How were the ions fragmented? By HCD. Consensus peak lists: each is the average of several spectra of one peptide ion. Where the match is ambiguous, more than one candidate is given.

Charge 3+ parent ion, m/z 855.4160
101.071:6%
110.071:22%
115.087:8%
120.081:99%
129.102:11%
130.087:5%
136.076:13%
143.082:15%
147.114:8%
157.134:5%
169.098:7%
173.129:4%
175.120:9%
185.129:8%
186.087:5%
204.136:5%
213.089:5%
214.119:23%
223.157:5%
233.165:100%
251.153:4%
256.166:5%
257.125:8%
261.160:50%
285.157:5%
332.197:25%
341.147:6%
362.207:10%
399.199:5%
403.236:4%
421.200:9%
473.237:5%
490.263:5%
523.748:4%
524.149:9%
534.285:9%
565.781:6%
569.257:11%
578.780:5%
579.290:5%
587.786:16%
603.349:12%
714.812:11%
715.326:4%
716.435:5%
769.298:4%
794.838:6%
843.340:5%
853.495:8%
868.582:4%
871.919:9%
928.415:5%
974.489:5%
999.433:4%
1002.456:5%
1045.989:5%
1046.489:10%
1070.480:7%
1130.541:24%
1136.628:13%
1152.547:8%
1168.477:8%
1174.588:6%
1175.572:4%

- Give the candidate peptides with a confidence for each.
  - FIAAAANYPENIDPWHILQTGGK and a potassium ion in place of a proton (+37.956 Da), position not fixed by the fragments | 99%

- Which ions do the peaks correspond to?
  101.07 is immonium Q; 110.07 is immonium H; 115.09 is internal-AA-CO; 120.08 is immonium F; 129.10 is y1-H2O; 130.09 is y1-NH3; 136.08 is immonium Y; 143.08 is internal-AA; 147.11 is y1; 157.13 is internal-IA-CO; 185.13 is internal-IA; 186.09 is internal-AN; 204.14 is y2; 214.12 is internal-AAA; 223.16 is internal-HI-CO; 233.17 is a2; 251.15 is internal-HI; 256.17 is internal-IAA; 257.13 is internal-AAN; 261.16 is b2; 285.16 is internal-AAAA; 332.20 is b3; 341.15 is internal-PEN; 362.21 is y4; 403.24 is b4; 421.20 is internal-PWH; 473.24 is y5-NH3; 490.26 is y5; 534.29 is internal-PWHI; 603.35 is y6; 716.44 is y7; 853.50 is y8; 871.92 is y15++; 1045.99 is y18++; 1046.49 is y18++ 13C; 1136.63 is y10; 1152.55 is b20++

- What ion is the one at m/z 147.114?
  The peak at m/z 147.114 comes from y1, that is, the last residue (K), charge 1+.

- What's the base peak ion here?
  m/z 233.165 represents a2, namely the first 2 residues (FI), charge 1+, minus CO.